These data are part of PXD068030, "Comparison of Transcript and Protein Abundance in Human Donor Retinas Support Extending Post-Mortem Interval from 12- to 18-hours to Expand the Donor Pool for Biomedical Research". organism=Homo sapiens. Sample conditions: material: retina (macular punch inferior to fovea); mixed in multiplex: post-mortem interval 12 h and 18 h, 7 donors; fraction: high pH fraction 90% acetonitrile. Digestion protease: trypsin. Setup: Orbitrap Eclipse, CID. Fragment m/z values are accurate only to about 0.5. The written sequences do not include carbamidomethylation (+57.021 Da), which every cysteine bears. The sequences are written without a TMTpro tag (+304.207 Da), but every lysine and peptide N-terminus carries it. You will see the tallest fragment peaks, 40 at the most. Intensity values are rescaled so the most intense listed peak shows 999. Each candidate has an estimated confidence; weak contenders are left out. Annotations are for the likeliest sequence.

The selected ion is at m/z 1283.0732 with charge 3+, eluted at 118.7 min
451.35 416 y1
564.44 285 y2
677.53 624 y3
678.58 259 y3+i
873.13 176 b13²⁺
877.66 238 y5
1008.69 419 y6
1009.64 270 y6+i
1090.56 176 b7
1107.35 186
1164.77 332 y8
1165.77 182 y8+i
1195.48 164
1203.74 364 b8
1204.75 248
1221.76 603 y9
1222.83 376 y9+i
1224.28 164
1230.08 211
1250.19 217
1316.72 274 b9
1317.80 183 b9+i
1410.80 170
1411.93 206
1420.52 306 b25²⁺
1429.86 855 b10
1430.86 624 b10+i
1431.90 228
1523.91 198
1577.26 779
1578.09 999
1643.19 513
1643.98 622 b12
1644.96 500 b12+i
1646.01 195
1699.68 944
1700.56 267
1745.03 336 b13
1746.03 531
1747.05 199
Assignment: SENVQDLLLLDVTPLSLGIETAGGVMTVLIK [probable]
Modifications: only the fixed ones; Chemical formula: C160[13C]14H298N36[15N]4O53S; Calculated monoisotopic mass: 3846.1925 Da; Explained intensity: 57%; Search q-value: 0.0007; From protein: Heat shock cognate 71 kDa protein (HSPA8, P11142); Position in protein: 385-415; Organism: Homo sapiens; Observed mass: 3846.198 Da